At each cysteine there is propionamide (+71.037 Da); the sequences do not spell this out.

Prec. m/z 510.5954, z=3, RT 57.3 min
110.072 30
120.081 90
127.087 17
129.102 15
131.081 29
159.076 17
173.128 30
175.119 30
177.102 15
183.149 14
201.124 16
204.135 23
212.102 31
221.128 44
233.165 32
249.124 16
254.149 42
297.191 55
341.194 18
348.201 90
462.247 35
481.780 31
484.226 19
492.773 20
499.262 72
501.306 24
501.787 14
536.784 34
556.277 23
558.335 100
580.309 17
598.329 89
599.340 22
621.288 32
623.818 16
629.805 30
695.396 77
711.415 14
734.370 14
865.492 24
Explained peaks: 110.072 imm. H; 120.081 imm. F; 129.102 y(1)-H2O; 131.081 a(2); 159.076 b(2); 204.135 y(2); 254.149 b(3)-H2O; 341.194 y(3); 499.262 y(5); 556.277 y(11)++; 598.329 y(6); 629.805 y(12)++; 711.415 y(7)
Proposed peptides:
1. ASIFGNDNIVGTHGK [0.99]
Mods: none; Explained intensity: 36%; Cleavages seen: 8 of 14; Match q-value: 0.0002; From protein: Cubilin (CUBN, F1MKV7); Location: 1845-1859; Organism: Bos taurus; Neutral mass: 1528.764 Da

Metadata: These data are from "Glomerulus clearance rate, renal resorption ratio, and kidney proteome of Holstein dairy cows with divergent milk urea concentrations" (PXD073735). Species sampled: Bos taurus. Sample details: strain: German Holstein; material: kidney cortex and medulla; medium: total mixed ration, 15% crude protein. Proteolysis was carried out with trypsin. Instrument = Q Exactive HF.